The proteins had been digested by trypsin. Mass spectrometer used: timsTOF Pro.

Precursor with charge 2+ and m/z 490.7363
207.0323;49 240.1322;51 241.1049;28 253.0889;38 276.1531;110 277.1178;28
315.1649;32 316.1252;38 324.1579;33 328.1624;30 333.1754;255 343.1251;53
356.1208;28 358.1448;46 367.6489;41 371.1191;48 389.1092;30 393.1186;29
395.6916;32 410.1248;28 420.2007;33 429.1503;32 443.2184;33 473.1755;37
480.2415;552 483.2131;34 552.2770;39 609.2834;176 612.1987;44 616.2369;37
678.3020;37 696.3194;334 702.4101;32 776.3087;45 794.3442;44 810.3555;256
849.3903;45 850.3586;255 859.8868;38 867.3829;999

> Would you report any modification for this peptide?
Nope.

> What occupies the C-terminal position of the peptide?
K (lysine).

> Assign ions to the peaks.
276.1531 y2; 277.1178 int. EF; 315.1649 y3-18; 333.1754 y3; 480.2415 y4; 483.2131 b5-18; 609.2834 y5; 678.3020 y6-18; 696.3194 y6; 810.3555 y7; 850.3586 y8-17; 867.3829 y8

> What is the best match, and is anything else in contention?
LGNSEFGEK
Assignment confidence: 99%

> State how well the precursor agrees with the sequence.
The expected m/z is 490.7378, making the error -3.1 ppm.